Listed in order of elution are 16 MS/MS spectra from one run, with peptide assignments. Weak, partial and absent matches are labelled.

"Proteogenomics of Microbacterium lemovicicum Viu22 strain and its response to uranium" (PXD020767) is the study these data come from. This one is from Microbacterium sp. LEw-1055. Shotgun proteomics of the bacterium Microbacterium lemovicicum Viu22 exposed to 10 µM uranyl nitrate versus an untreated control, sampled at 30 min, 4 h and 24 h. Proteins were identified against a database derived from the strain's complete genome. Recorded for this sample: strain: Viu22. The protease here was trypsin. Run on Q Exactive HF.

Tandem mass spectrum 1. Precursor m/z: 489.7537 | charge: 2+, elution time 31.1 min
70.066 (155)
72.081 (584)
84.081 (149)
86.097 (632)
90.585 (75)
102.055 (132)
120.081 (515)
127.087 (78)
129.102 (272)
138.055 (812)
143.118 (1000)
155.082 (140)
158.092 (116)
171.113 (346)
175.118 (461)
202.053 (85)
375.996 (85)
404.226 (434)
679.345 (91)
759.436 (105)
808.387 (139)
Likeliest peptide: AVEGFAGTAR
Estimated confidence: 0.90
Ion assignments: 143.118: a2 | 72.081: Imm-V | 120.081: Imm-F | 175.118: y1 | 404.226: y4 | 171.113: b2 | 808.387: y8 | 102.055: Imm-E | 158.092: y1-NH3 | 679.345: y7

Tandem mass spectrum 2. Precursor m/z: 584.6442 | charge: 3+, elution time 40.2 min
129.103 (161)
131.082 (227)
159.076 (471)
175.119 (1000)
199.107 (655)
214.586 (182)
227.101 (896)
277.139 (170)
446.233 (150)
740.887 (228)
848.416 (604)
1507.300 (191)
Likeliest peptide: TGIPEIHRPYAAAAER
Estimated confidence: 0.90
Ion assignments: 175.119: y1 | 227.101: int. PE | 199.107: int. PE-CO | 848.416: y8 | 159.076: b2 | 740.887: y13++ | 131.082: a2 | 446.233: y4

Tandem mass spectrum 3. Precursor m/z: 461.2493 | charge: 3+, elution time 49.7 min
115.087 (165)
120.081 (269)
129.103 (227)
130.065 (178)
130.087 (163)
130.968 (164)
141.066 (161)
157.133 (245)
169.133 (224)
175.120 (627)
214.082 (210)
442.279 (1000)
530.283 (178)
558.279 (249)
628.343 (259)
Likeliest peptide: GRWSAPVADGPLR
Estimated confidence: 0.90
Ion assignments: 442.279: y4 | 175.120: y1 | 628.343: y6 | 558.279: b5 | 530.283: a5

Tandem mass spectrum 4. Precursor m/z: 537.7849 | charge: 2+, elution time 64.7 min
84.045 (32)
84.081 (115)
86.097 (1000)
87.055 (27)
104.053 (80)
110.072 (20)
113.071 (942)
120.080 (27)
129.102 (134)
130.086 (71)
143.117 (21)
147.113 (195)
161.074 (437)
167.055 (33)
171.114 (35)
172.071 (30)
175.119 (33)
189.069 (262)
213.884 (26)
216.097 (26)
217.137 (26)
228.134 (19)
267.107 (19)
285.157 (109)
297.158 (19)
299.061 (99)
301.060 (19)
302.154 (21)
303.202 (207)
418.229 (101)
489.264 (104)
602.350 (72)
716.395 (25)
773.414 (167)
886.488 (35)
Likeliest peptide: GMLGNLADGVK
Estimated confidence: 0.99
Ion assignments: 86.097: Imm-L/I | 161.074: a2 | 189.069: b2 | 303.202: y3 | 147.113: y1 | 773.414: y8 | 129.102: y1-H2O | 84.081: Imm-K-NH3 | 285.157: int. LGN | 489.264: y5 | 418.229: y4 | 104.053: Imm-M | 602.350: y6 | 130.086: y1-NH3 | 886.488: y9 | 171.114: int. LG | 172.071: int. GN | 87.055: Imm-N | 716.395: y7 | 302.154: b3 | 143.117: int. LG-CO | 228.134: int. NL

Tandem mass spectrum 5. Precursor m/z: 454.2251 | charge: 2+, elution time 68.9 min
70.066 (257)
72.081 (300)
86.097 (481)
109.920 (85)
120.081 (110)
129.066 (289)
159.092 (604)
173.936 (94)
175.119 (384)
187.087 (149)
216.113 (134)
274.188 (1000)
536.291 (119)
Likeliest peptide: AGGWFDVR
Estimated confidence: 0.99
Ion assignments: 274.188: y2 | 159.092: Imm-W | 175.119: y1 | 72.081: Imm-V | 129.066: b2 | 536.291: y4 | 120.081: Imm-F

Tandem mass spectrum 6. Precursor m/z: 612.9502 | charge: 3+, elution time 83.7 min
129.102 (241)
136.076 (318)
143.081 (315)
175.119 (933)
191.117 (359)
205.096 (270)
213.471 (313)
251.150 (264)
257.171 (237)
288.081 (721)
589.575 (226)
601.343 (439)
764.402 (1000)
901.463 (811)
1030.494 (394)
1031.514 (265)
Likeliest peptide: AAFGDDMVEHYLNQAR
Estimated confidence: 0.90
Ion assignments: 764.402: y6 | 175.119: y1 | 901.463: y7 | 288.081: int. GDD | 601.343: y5 | 1030.494: y8 | 136.076: Imm-Y | 143.081: b2 | 205.096: int. FG

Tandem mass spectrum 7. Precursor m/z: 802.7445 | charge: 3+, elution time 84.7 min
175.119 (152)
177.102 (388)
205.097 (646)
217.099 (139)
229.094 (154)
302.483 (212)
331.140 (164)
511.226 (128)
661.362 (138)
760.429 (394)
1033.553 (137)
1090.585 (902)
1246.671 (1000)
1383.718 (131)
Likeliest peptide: FGGGGYAVSGGLHGVGSSVVNALSTR
Estimated confidence: 0.90
Ion assignments: 1246.671: y13 | 1090.585: y11 | 205.097: b2 | 760.429: y7 | 177.102: a2 | 229.094: int. GGGG | 175.119: y1 | 661.362: y6 | 1033.553: y10 | 1383.718: y14

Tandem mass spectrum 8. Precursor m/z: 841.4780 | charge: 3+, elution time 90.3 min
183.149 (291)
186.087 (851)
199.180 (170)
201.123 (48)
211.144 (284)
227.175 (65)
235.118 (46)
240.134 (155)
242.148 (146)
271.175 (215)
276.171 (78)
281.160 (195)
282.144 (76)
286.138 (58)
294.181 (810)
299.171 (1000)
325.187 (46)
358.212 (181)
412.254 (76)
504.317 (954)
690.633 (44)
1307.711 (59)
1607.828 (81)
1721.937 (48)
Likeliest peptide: NALLQTAPHYVRPLETTIPIFK
Estimated confidence: 0.60
Alternatives: other (prob. 0.40)
Ion assignments: 299.171: b3 | 504.317: y4 | 186.087: b2 | 294.181: y2 | 183.149: int. PL-CO | 211.144: int. PL | 271.175: a3 | 281.160: b3-H2O | 358.212: int. PIF | 199.180: int. LL-CO | 242.148: int. LQ | 276.171: y2-H2O | 282.144: b3-NH3 | 412.254: b4 | 227.175: int. LL | 235.118: int. PH

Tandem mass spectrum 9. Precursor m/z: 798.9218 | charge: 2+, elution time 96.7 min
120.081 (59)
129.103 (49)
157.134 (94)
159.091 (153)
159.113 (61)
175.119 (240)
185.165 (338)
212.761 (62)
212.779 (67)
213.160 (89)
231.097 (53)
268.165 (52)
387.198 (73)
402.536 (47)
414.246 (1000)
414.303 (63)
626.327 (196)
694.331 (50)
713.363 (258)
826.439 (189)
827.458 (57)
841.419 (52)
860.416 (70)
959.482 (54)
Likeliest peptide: LVGSWDLLSPDPAAR
Estimated confidence: 0.90
Ion assignments: 414.246: y4 | 185.165: a2 | 713.363: y7 | 175.119: y1 | 626.327: y6 | 826.439: y8 | 159.091: Imm-W | 213.160: b2

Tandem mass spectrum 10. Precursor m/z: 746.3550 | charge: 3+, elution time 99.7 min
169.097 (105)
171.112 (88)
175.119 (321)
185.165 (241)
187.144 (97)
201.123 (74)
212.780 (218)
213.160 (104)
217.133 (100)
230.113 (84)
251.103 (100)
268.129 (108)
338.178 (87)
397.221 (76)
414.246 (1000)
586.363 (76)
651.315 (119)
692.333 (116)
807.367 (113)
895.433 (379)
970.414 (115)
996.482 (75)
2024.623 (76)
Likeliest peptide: LGYDSFVTPSTVYDYDPAAR
Estimated confidence: 0.90
Ion assignments: 414.246: y4 | 175.119: y1 | 692.333: y6 | 970.414: y8 | 807.367: y7 | 169.097: int. PA | 171.112: b2 | 397.221: y4-NH3 | 201.123: int. VT

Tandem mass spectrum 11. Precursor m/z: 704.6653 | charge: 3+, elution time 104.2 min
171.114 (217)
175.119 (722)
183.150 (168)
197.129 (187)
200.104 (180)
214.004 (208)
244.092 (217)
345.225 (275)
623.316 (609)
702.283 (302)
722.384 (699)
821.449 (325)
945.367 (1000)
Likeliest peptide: RDWEDQDFAQVVYDAVR
Estimated confidence: 0.90
Ion assignments: 945.367: b7 | 175.119: y1 | 722.384: y6 | 623.316: y5 | 821.449: y7 | 702.283: b5 | 345.225: y3 | 171.114: int. AV | 244.092: int. DQ | 200.104: int. AQ

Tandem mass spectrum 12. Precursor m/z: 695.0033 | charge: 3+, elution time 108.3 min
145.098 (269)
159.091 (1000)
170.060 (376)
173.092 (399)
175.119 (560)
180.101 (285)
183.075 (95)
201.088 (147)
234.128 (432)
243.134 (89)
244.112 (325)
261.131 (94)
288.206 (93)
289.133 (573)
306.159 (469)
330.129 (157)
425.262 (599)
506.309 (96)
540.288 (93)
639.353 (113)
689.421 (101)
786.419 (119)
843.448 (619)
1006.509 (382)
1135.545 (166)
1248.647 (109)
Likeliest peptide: WFTAEEALEYGFVDHIR
Estimated confidence: 0.99
Ion assignments: 159.091: Imm-W | 843.448: y7 | 425.262: y3 | 175.119: y1 | 306.159: a2 | 173.092: int. TA | 1006.509: y8 | 145.098: int. TA-CO | 1135.545: y9 | 330.129: int. AEE | 201.088: int. AE | 786.419: y6 | 639.353: y5 | 1248.647: y10 | 183.075: int. AE-H2O | 288.206: y2 | 540.288: y4 | 243.134: int. LE

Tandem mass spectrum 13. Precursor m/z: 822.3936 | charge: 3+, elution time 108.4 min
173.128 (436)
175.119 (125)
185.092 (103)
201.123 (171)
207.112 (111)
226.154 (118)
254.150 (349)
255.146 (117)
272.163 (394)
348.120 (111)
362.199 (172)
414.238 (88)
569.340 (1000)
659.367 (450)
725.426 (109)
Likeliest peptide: SLAAAC[Carbamidomethyl]DEFEAYDSLPGVPSLPR
Estimated confidence: 0.90
Ion assignments: 569.340: y5 | 173.128: a2 | 272.163: b3 | 254.150: b3-H2O | 201.123: b2 | 175.119: y1 | 255.146: y2-NH3 | 725.426: y7 | 185.092: int. PS | 414.238: b5

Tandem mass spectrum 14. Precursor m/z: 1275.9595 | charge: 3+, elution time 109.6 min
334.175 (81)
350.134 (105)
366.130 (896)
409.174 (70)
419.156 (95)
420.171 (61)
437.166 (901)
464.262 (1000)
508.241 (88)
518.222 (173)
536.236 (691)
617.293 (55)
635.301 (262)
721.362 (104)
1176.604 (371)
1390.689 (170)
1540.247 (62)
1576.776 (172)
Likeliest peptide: SDYAVVNPATGQTLATYPTLADADVDGRIEAADAAFR
Estimated confidence: 0.90
Ion assignments: 464.262: y4 | 437.166: b4 | 366.130: b3 | 536.236: b5 | 1176.604: y11 | 635.301: b6 | 518.222: b5-H2O | 1576.776: y15 | 1390.689: y13 | 350.134: int. DYA | 721.362: y7 | 419.156: b4-H2O | 508.241: a5 | 334.175: int. YAV | 409.174: a4 | 617.293: b6-H2O

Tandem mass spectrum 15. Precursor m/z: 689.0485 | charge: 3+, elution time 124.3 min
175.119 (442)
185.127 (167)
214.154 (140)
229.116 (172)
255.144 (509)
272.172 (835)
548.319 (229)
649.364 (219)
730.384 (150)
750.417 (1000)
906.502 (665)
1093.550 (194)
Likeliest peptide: QLALYSALIDAGVTTYIPR
Estimated confidence: 0.90
Ion assignments: 750.417: y6 | 272.172: y2 | 906.502: y8 | 255.144: y2-NH3 | 175.119: y1 | 548.319: y4 | 649.364: y5 | 229.116: int. ID | 185.127: int. LA | 730.384: b7-NH3 | 214.154: a2

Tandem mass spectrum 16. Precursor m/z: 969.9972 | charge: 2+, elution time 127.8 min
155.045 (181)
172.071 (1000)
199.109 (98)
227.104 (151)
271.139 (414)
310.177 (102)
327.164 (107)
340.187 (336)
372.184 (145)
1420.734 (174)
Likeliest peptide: GNVFTPELIETWIEYK
Estimated confidence: 0.90
Ion assignments: 172.071: b2 | 271.139: b3 | 340.187: int. PEL | 155.045: b2-NH3 | 1420.734: y11 | 227.104: int. PE | 310.177: y2 | 199.109: int. TP